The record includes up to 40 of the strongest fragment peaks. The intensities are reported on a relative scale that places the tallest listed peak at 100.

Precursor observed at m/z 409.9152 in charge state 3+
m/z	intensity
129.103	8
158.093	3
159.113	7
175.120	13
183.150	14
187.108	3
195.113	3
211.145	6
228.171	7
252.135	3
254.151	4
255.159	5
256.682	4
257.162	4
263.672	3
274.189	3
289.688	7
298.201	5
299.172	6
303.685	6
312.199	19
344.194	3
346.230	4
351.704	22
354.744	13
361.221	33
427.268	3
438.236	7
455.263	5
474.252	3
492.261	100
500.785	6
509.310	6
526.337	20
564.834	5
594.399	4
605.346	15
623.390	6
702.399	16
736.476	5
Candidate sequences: {"QIGPKVIM[+15.9949]IGR": 0.90}
Elemental formula: C54H98N16O14S; Error: +5.6 ppm; Matched intensity: 46%; Cleavages seen: 4 of 10; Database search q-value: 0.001; Order not shown by the fragments: Q1-G3, P4-V6, M8-G10
Assigned peaks:
129.103	8	?
158.093	3	y1-NH3
159.113	7	?
175.120	13	y1
183.150	14	?
187.108	3	?
195.113	3	?
211.145	6	?
228.171	7	int(KV)
252.135	3	?
254.151	4	b5-NH3++
255.159	5	?
256.682	4	?
257.162	4	?
263.672	3	?
274.189	3	?
289.688	7	?
298.201	5	?
299.172	6	b3
303.685	6	b6-NH3++
312.199	19	b6++
344.194	3	y6-NH3++
346.230	4	?
351.704	22	?
354.744	13	?
361.221	33	?
427.268	3	?
438.236	7	?
455.263	5	?
474.252	3	y4-H2O
492.261	100	y4
500.785	6	?
509.310	6	?
526.337	20	?
564.834	5	?
594.399	4	?
605.346	15	y5
623.390	6	b6
702.399	16	?
736.476	5	b7

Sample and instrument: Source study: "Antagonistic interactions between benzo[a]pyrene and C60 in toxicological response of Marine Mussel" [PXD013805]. The sample was taken from Mytilus galloprovincialis. Experimental condition: material: digestive gland. Digested with trypsin. Note that the instrument was LTQ Orbitrap Velos.